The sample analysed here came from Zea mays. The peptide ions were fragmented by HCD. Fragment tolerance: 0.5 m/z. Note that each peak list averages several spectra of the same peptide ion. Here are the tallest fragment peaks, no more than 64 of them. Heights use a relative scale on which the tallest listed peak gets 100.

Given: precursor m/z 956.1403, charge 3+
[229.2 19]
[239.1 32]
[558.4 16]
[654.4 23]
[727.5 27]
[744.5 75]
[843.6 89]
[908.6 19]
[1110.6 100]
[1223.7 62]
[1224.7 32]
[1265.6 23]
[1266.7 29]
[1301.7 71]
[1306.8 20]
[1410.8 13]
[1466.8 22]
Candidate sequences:
- THNVSDLDDLIADGVSQGSVVNLGPSEK, probable
Modifications: none
Theoretical neutral mass: 2865.3992 Da
Explained intensity: 84%
Cleavages seen: 8 of 27
Assignments:
y7: 744.5
y8: 843.6
y13: 1301.7
b2: 239.1
b6: 654.4
b10: 1110.6
b11: 1223.7
b14: 1466.8
y7-17: 727.5
a12: 1266.7
b11 M+1: 1224.7